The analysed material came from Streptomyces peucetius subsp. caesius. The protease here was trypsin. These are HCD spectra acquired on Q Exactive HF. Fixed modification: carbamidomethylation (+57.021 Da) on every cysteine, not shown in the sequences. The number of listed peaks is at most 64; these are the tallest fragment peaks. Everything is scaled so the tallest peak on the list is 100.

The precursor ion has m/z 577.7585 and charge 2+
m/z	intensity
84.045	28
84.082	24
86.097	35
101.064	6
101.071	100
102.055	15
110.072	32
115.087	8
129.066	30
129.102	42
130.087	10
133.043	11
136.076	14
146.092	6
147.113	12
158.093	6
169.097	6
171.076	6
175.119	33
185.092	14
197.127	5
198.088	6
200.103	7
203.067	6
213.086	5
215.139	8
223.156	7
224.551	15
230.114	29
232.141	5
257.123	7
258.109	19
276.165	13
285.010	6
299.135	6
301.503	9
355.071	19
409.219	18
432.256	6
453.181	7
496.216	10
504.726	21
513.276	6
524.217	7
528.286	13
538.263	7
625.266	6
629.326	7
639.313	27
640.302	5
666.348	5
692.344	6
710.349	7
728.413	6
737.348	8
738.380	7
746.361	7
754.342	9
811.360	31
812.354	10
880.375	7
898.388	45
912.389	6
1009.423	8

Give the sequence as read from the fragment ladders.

Given a precursor m/z of 577.7585 and a charge of 2+, the neutral mass equals 1153.502 Da.

y ions read from the C-terminal end; the starting point is water plus a proton (19.018):
y1 175.119: +156.101 = R
y3 409.219: +234.100 = a gap (could be A + Y, or F + S, or H + P, in either order)
y4 538.263: +129.044 = E
y5 639.313: +101.050 = T
y6 754.342: +115.029 = D
y7 811.360: +57.018 = G
y8 898.388: +87.028 = S
The gap from the last y ion to the whole peptide (MH+) is 256.12, which corresponds to possibly Q + Q

b ladder, starting at 1.007 for a proton, read from the N-terminus:
b ion 129.066: +128.059 = a gap (could be Q, or A + G, in either order)
b ion 257.123: +128.057 = Q

Result: <gap 128.059>QSGDTE<gap 234.100>R, incomplete where a mass is shown.

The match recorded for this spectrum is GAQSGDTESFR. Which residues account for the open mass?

128.059 = GA (calculated 128.059)
234.100 = SF (calculated 234.100)
Calculated mass 1153.500 Da; observed 1153.502 Da.

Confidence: 99%
Matched peaks:
  175.119 y1
  409.219 y3
  538.263 y4
  639.313 y5
  754.342 y6
  811.360 y7
  898.388 y8
  129.066 b2
  257.123 b3
  158.093 y1-NH3
  880.375 y8-H2O
  1009.423 y9-NH3
  504.726 y9-H2O++
  101.071 a2
  84.045 imm E-H2O
  102.055 imm E